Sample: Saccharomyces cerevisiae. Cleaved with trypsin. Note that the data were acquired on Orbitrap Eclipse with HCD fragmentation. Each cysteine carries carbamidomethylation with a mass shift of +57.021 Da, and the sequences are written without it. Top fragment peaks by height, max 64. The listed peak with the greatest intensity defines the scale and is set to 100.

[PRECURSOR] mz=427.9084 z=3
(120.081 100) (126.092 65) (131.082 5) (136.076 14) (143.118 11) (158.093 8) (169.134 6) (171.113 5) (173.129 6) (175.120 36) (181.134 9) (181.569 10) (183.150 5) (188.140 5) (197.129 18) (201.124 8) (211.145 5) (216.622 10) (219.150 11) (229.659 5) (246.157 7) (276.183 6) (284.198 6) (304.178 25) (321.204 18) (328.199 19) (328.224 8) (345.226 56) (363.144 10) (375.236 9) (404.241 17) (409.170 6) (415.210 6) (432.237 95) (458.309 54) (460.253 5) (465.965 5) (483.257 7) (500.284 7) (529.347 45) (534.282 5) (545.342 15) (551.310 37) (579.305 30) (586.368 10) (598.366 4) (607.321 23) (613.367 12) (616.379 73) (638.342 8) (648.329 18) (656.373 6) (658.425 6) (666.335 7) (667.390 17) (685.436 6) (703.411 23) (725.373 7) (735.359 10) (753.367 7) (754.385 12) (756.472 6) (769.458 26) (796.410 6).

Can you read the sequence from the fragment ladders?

Neutral mass 1280.703 Da (precursor m/z 427.9084, 3+).

y ions: C-terminus first, starting mass water plus a proton (19.018):
y1 175.120: +156.102 = R
y? 345.226: +170.106 = perhaps A + V, or G + L/I (order unknown)
y? 458.309: +113.083 = L/I
y? 529.347: +71.038 = A
y? 616.379: +87.032 = S
y? 703.411: +87.032 = S
From the last y ion up to MH+: 578.30 = an unread stretch

Beginning at a proton (1.007), read the b ions from the N-terminus:
b2 304.178: +303.171 = perhaps F + R (order unknown)
b3 432.237: +128.059 = Q
b4 579.305: +147.068 = F
b5 666.335: +87.030 = S
b6 753.367: +87.032 = S

These singly charged ions give only part of the sequence: {303.171}QFSSAL{170.106}R. Each L may be isoleucine.

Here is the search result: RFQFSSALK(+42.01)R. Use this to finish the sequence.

303.171 Da is RF, whose residues add up to 303.170.
170.106 Da is K(+42.01), whose residues add up to 170.106.
Its calculated mass is 1280.699 Da, and the precursor gives 1280.703.

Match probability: 0.99
Interpreted peaks:
- 120.081: imm(F)
- 126.092: imm(K(ac)-NH3)
- 143.118: imm(K(ac))
- 158.093: y1-NH3
- 175.120: y1
- 216.622: b3²⁺
- 229.659: y3²⁺
- 276.183: a2
- 284.198: internal LK(+42.01)
- 304.178: b2
- 328.199: y2-NH3
- 345.226: y2
- 404.241: a3
- 415.210: b3-NH3
- 432.237: b3
- 458.309: y3
- 529.347: y4
- 551.310: a4
- 579.305: b4
- 598.366: y5-H2O
- 616.379: y5
- 638.342: a5
- 648.329: b5-H2O
- 666.335: b5
- 703.411: y6
- 725.373: a6
- 735.359: b6-H2O
- 753.367: b6